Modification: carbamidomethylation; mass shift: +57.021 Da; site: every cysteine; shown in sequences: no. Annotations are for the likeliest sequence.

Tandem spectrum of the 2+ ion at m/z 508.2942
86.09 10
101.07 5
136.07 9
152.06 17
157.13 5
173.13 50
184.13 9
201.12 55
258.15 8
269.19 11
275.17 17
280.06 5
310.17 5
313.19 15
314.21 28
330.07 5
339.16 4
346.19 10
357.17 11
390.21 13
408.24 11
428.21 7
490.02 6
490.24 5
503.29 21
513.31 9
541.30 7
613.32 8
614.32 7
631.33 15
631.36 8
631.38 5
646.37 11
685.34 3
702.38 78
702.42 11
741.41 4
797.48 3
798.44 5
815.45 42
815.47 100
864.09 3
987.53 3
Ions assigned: 275.17 -> y2 +QK | 390.21 -> y3 +D | 503.29 -> y4 +L | 631.33 -> y5 +Q | 702.38 -> y6 +A | 815.47 -> y7 +L | 408.24 -> y7(2+) | 201.12 -> b2 +SL | 314.21 -> b3 +L | 513.31 -> b5 +AQ | 741.41 -> b7 +LD | 258.15 -> y2-NH3 | 613.32 -> y5-H2O | 614.32 -> y5-NH3 | 798.44 -> y7-NH3 | 173.13 -> a2 | 313.19 -> internal LAQ | 86.09 -> L/I immonium
Leading candidate: SLLAQLDQK, high
Mods: none
Theoretical neutral mass: 1014.5710 Da
Share of listed intensity explained: 68%
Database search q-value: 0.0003
Protein's organism: Escherichia coli
Neutral mass: 1014.574 Da
Order not fixed by the main ion series: S1-L2, Q8-K9

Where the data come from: Species sampled: Escherichia coli. Experimental condition: extract: phosphopeptide enrichment. Proteolysis: trypsin. Acquisition instrument: TripleTOF 5600.